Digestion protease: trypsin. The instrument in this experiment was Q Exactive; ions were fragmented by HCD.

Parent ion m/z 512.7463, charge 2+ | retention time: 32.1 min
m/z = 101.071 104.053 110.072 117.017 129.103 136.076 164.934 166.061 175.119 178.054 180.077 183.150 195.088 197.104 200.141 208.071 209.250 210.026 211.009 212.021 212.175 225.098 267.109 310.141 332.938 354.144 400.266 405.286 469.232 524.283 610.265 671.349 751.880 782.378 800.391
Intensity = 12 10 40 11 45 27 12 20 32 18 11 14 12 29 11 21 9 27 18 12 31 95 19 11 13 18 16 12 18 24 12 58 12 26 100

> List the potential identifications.
1) SHEFSVYR - 99%

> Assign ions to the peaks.
175.119 is y1, 524.283 is y4, 671.349 is y5, 800.391 is y6, 469.232 is y7++, 225.098 is b2, 354.144 is b3, 782.378 is y6-H2O, 197.104 is a2, 267.109 is int HE, 110.072 is Imm-H, 136.076 is Imm-Y